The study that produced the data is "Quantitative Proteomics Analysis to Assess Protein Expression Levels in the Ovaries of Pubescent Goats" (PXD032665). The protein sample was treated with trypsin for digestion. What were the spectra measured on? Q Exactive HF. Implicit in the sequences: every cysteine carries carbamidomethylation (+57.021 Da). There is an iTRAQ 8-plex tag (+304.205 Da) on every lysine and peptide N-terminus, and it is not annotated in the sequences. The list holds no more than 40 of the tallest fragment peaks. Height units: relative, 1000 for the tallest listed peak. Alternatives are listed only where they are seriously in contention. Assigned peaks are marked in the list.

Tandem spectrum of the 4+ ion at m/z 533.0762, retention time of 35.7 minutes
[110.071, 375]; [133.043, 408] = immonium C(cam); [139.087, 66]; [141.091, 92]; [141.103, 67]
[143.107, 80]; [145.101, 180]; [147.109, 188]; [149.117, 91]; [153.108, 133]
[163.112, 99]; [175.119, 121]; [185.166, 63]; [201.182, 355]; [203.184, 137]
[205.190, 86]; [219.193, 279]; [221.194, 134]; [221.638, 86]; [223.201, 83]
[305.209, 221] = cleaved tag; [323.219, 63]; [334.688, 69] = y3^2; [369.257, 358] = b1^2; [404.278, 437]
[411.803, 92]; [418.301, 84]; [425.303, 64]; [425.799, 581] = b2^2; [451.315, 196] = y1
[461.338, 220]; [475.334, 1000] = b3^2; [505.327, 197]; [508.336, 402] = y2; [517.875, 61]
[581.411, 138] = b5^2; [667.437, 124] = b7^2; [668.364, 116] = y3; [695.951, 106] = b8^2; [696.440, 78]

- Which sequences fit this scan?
  KLVIVGDGACGK
Confidence: 99%

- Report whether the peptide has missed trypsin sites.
  The count is 1, after K1.